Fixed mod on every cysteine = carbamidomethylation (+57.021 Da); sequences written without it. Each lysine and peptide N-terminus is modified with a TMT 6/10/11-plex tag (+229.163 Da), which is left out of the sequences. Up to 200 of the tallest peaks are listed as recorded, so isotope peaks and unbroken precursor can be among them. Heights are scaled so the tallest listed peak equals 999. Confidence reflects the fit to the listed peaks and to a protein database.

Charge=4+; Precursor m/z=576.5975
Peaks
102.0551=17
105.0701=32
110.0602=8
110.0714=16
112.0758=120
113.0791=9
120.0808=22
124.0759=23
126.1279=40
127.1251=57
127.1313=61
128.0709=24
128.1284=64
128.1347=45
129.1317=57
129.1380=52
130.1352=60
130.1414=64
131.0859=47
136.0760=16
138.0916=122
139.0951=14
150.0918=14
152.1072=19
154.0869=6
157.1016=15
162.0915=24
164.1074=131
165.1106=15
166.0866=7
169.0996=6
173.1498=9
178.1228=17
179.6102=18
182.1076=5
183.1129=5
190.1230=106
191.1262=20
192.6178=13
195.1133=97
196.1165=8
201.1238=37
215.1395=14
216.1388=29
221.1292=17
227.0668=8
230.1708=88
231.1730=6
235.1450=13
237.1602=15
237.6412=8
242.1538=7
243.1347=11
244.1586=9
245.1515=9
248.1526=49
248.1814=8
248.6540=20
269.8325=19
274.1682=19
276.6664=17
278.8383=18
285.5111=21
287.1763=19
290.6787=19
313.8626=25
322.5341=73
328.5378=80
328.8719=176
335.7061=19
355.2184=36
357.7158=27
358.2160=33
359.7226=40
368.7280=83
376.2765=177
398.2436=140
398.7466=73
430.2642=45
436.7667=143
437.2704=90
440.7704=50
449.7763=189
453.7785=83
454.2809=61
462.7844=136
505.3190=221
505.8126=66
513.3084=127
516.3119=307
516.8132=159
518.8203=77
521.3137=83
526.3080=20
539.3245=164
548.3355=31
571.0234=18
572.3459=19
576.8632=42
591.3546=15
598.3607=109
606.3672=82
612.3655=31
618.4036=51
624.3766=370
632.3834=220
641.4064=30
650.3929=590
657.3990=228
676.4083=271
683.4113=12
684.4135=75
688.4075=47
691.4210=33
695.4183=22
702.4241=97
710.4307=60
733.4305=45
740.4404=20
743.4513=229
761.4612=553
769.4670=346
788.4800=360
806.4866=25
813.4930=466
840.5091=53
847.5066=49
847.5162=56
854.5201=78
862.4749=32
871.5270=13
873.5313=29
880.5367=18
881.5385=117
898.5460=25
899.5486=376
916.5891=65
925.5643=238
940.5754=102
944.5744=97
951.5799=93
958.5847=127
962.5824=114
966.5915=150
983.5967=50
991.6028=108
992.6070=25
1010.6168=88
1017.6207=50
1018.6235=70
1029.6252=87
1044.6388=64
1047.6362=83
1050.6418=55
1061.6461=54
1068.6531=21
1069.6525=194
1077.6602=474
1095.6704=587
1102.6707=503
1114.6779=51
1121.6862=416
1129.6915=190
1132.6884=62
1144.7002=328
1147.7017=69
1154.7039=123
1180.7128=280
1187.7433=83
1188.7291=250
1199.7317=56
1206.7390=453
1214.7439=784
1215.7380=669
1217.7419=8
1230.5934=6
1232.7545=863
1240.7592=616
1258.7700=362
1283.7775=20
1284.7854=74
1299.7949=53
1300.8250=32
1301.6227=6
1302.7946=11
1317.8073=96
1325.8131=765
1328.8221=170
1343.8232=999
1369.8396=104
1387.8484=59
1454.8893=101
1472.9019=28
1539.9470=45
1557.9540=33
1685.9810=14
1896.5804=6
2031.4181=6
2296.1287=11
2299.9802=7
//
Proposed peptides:
1. TKLDDLALLEDLEK: 90%
PTMs: only the fixed ones
Theoretical neutral mass: 2302.3604 Da
Protein match: Serine/threonine-protein kinase PRP4 homolog (PRP4K, Q13523)
Position in protein: 98-111
Order not fixed by the main ion series: T1-D4, A7-L8
Peak assignments: 376.2765 (y(1)+); 505.3190 (y(2)+); 618.4036 (y(3)+); 733.4305 (y(4)+); 862.4749 (y(5)+); 916.5891 (b(4)+); 516.3119 (b(5)++); 1144.7002 (b(6)+); 1328.8221 (b(8)+); 1685.9810 (b(11)+); 244.1586 (y(2)-H2O++); 358.2160 (y(4)-H2O++); 1300.8250 (a(8)+); 572.3459 (parent-NH3++++); 102.0551 (immonium E); 230.1708 (cleaved tag); 126.1279 (reporter); 127.1251 (reporter); 127.1313 (reporter); 128.1284 (reporter); 128.1347 (reporter); 129.1317 (reporter); 129.1380 (reporter); 130.1352 (reporter); 130.1414 (reporter); 231.1730 (cleaved tag M+1); 516.8132 (b(5)++ M+1)

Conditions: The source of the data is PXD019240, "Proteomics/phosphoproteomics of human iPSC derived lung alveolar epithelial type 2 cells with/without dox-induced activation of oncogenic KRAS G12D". Material from Homo sapiens was analysed. Sample details: strain: iPSC line with NKX2-1 GFP and SFTPC tdTomato reporters; material: iPSC-derived alveolar epithelial type 2 cells; genotype: doxycycline-inducible KRAS G12D in AAVS1; extract: whole proteome; tmt mix: doxycycline vs vehicle. Digestion protease: trypsin. Spectra from Q Exactive HF-X. Where isotope peaks gave a fragment's charge, it was converted to its singly charged m/z.